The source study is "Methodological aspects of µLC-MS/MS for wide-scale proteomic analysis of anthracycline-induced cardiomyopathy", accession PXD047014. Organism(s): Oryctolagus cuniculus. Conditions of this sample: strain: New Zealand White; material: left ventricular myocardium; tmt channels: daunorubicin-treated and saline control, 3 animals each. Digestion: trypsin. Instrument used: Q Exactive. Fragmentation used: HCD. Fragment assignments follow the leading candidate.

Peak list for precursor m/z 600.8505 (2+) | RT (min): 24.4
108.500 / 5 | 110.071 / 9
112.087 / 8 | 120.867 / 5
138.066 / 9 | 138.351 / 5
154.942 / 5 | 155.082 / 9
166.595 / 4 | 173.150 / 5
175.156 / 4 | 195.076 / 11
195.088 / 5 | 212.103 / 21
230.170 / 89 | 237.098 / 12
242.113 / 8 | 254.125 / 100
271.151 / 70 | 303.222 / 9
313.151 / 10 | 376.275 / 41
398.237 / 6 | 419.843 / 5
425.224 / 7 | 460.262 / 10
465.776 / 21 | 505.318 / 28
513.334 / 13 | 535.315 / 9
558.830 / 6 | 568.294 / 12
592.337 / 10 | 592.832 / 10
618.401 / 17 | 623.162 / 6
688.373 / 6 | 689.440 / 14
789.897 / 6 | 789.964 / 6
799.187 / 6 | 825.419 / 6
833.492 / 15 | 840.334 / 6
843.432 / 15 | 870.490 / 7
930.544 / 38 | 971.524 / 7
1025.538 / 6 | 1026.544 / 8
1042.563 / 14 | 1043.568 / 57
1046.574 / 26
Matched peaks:
  376.275 y1+
  505.318 y2+
  618.401 y3+
  689.440 y4+
  833.492 y6+
  930.544 y7+
  465.776 y7++
  271.151 b2+
  425.224 b4+
  825.419 b8+
  535.315 y8-NH3++
  254.125 b2-NH3+
  592.337 prec-NH3++
  155.082 internal PG
  242.113 internal PGS
  313.151 internal PGSA
  112.087 Imm-R-NH3
  230.170 intact tag
Proposed peptide: NRPGSALEK(tmt)
Reliability: 99%
Mods: a TMT 6/10/11-plex tag on K9
Calculated monoisotopic mass: 1199.6825 Da
Precursor error: +3.3 ppm
Intensity explained: 59%
Cleavages seen: 7 of 8
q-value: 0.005
Protein match: Cytochrome b-c1 complex subunit 1, mitochondrial (UQCRC1, A0A5F9DIE5)
Precursor neutral mass: 1199.686 Da
Residues whose order the peaks leave open: N1-R2